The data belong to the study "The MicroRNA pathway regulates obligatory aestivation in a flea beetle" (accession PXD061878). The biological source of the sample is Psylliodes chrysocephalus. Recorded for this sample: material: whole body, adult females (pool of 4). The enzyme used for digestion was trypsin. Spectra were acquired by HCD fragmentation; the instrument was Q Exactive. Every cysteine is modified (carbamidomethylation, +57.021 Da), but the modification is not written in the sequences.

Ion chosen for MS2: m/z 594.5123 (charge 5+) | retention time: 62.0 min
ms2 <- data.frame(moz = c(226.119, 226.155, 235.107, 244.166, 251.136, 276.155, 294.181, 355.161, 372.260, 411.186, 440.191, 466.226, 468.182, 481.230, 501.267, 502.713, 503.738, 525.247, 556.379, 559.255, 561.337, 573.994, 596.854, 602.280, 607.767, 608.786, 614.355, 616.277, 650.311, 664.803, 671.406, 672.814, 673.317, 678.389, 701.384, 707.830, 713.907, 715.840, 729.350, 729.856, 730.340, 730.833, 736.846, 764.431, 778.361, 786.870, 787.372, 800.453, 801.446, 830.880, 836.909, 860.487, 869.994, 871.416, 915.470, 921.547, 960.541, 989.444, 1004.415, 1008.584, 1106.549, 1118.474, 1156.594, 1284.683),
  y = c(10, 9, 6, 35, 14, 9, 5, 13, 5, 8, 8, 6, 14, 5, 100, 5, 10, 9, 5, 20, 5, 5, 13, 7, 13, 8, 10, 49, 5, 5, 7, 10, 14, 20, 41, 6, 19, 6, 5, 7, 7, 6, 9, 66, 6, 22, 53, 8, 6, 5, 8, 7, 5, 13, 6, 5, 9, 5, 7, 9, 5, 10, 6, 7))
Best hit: IGDGAAHFGYQNPLTAYALSHIDALKPK
Est. probability: 99%
Also possible: none
Modified residues: none; Chemical formula: C136H206N36O39; Mass error: +0.3 ppm; Bond coverage: 15 of 27; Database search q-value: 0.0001; Taxon: Psylliodes chrysocephalus; Neutral mass: 2967.525 Da; Order not shown by the fragments: I1-Y10, H21-I22, A24-L25, P27-K28
Fragment assignments: 244.166 -> y2, 372.260 -> y3, 556.379 -> y5, 671.406 -> y6, 921.547 -> y8, 1008.584 -> y9, 561.337 -> y10(2+), 596.854 -> y11(2+), 678.389 -> y12(2+), 713.907 -> y13(2+), 764.431 -> y14(2+), 989.444 -> b10, 559.255 -> b11(2+), 616.277 -> b12(2+), 664.803 -> b13(2+), 226.155 -> y2-18, 860.487 -> y16-18(2+), 607.767 -> b12-17(2+)
Another precursor seems to contribute: TGDGHPFKDFLELDVSLPQEK (4+), giving 276.155 -> y2, 468.182 -> b5, 501.267 -> y4, 701.384 -> y6, 800.453 -> y7